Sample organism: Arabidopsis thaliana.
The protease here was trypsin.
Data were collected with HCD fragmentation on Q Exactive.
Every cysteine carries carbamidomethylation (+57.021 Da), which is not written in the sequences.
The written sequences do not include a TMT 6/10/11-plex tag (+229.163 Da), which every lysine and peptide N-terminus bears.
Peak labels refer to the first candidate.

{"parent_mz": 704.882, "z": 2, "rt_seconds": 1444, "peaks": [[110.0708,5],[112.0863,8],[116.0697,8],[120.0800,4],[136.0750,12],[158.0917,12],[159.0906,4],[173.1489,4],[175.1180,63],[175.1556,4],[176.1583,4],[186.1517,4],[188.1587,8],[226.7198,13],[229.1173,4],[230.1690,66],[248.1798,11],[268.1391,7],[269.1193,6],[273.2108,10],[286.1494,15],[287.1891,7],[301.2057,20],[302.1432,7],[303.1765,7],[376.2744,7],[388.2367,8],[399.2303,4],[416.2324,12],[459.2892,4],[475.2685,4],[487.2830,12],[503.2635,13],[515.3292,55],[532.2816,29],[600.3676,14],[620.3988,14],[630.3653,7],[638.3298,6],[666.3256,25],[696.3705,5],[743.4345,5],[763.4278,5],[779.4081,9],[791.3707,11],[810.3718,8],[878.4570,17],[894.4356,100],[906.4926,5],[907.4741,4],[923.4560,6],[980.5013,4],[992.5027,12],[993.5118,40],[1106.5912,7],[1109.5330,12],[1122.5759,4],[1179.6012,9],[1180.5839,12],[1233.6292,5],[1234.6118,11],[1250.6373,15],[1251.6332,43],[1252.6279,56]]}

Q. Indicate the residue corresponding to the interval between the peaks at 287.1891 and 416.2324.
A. Between the peaks lies a gap of 129.0433, matching glutamate (E), for which the residue mass is 129.0426.

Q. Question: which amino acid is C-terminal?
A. Arginine [R].

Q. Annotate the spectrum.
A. imm R-NH3 (112.0863) | imm Y (136.0750) | y1-NH3+ (158.0917) | y1+ (175.1180) | internal LD (229.1173) | cleaved tag (230.1690) | y2-NH3+ (286.1494) | b1+ (287.1891) | y2+ (303.1765) | a2+ (388.2367) | y3-NH3+ (399.2303) | b2+ (416.2324) | a3+ (475.2685) | b3+ (503.2635) | y4+ (515.3292) | y5+ (630.3653) | a4+ (638.3298) | b4+ (666.3256) | prec-NH3++ (696.3705) | y6+ (743.4345) | b5+ (779.4081) | b6+ (894.4356) | y7+ (906.4926) | b7+ (993.5118) | b8+ (1106.5912) | y9+ (1122.5759)

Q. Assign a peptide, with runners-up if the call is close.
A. GESYLDVIQR - near certain, 99%
Another precursor seems to contribute: AWLYDNVGSR (2+, m/z 705.37): b2+ (487.2830) | y5+ (532.2816) | b3+ (600.3676) | b4+ (763.4278) | y7+ (810.3718) | b5+ (878.4570) | y8+ (923.4560) | b6+ (992.5027) | y9+ (1109.5330)